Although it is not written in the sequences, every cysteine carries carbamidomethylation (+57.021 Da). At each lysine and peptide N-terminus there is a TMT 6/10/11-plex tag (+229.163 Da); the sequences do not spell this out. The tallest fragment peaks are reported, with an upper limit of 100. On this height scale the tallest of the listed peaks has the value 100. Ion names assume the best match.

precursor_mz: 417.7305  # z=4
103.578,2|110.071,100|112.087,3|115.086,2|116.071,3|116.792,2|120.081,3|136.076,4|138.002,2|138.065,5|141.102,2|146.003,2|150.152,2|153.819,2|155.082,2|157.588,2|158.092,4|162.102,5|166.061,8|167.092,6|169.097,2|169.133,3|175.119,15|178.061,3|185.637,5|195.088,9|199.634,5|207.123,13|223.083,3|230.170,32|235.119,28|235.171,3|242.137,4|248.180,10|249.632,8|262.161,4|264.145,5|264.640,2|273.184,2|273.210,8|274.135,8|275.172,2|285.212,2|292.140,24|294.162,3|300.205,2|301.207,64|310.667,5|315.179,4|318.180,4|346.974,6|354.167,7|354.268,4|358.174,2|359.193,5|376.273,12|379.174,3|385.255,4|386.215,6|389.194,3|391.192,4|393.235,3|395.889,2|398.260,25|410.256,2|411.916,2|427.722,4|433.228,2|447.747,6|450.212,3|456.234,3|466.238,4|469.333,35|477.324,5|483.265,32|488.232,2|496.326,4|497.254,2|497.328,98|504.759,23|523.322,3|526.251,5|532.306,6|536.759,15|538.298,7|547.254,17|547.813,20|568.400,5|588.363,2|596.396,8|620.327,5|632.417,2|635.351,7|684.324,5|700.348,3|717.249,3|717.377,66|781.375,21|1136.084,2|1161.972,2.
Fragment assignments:
175.119,y1 +R
379.174,y3 +GM[Oxidation]
450.212,y4 +A
274.135,y5^2 +P
684.324,y6 +H
781.375,y7 +P
391.192,y7^2
488.232,y9^2 +GH
536.759,y10^2 +P
358.174,y10^3
301.207,b1 +A
398.260,b2 +P
497.328,b3 +V
596.396,b4 +V
158.092,y1-NH3
315.179,y3-CH4SO
386.215,y4-CH4SO
483.265,y5-CH4SO
242.137,y5-CH4SO^2
620.327,y6-CH4SO
717.377,y7-CH4SO
359.193,y7-CH4SO^2
456.234,y9-CH4SO^2
504.759,y10-CH4SO^2
273.210,a1
469.333,a3
568.400,a4
141.102,int. PA-CO
155.082,int. PG
167.092,int. GH-CO
169.097,int. PA
195.088,int. GH
207.123,int. HP-CO
235.119,int. HP
292.140,int. PGH
389.194,int. PGHP
526.251,int. PGHPH
110.071,imm H
112.087,imm R-NH3
230.170,intact tag
Peptide: APVVPGHPHPAGM[Oxidation]R (prob. 99%)
Mods: oxidation on M13 | Calculated mass: 1666.8929 Da | Mass error: +0.0 ppm | Explained intensity: 73% | Bond coverage: 11 of 13 | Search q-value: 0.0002 | Measured neutral mass: 1666.893 Da | Stretches of unproven order: G6-H7, G12-M13

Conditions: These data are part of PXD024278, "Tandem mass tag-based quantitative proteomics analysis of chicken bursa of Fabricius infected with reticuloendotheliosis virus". The sample was sourced from Gallus gallus. Protease: trypsin. Instrument: Q Exactive Plus (fragmentation by HCD).